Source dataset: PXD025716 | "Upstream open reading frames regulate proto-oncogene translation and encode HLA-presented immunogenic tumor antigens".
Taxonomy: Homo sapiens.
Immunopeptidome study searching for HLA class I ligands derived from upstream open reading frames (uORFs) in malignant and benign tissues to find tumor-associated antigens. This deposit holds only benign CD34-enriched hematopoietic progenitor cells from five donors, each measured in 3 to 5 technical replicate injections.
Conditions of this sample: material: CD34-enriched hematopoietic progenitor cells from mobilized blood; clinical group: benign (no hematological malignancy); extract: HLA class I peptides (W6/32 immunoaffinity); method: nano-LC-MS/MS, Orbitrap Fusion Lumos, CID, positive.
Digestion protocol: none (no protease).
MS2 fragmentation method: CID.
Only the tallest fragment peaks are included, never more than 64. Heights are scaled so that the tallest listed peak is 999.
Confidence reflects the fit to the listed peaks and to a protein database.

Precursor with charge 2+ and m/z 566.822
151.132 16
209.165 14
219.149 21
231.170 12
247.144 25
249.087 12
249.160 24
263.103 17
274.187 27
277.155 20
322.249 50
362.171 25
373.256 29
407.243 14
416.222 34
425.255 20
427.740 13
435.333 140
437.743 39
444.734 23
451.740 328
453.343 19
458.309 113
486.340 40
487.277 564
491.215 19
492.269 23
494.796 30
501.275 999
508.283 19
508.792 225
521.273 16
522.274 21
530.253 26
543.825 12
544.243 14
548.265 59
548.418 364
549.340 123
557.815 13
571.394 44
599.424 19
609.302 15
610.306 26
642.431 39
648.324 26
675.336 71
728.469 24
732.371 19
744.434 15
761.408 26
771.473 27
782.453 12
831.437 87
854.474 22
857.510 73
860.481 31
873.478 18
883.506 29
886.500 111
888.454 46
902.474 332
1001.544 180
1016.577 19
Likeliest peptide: VFDEAIRAVL - 99%
Elemental formula: C52H85N13O15 | Share of listed intensity explained: 52% | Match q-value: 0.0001
Peak assignments: 501.28 (b9++); 902.47 (b8+); 451.74 (b8++); 1001.54 (b9+); 458.31 (y4+); 886.50 (y8+); 831.44 (b7+); 675.34 (b6+); 571.39 (y5+); 642.43 (y6+); 416.22 (b7++); 771.47 (y7+); 362.17 (b3+); 247.14 (b2+); 492.27 (b9-H2O++); 219.15 (a2+); 491.22 (b4+); 508.28 (y9-H2O++); 263.10 (FD internal); 544.24 (b5-H2O+); 557.82 (precursor-H2O++); 231.17 (y2+)